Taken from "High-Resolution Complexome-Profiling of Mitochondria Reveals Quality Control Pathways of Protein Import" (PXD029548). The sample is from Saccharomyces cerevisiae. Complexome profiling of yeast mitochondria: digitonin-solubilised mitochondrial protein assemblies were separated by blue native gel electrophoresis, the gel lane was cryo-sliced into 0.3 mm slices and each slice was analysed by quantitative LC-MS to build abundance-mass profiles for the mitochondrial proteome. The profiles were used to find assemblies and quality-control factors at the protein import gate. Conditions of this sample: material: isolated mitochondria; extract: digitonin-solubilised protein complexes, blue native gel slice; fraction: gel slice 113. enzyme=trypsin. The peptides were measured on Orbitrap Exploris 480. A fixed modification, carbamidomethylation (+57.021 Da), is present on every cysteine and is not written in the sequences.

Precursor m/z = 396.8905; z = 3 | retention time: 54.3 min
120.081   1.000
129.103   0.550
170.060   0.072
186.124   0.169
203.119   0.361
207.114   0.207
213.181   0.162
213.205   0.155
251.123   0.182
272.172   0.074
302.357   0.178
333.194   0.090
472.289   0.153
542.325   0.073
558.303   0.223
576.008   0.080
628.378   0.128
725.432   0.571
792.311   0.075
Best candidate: FMGKPGVLSPR - 0.90
Chemical formula: C54H89N15O13S; Calculated monoisotopic mass: 1187.6485 Da; Bonds covered: 4 of 10; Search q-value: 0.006; From protein: Holocytochrome-c synthase (CYC3, P06182); Residues: 159-169; Observed mass: 1187.650 Da
Labelled peaks:
120.081 immonium F
186.124 internal-GK
251.123 a(2)
272.172 y(2)
472.289 y(4)
628.378 y(6)
725.432 y(7)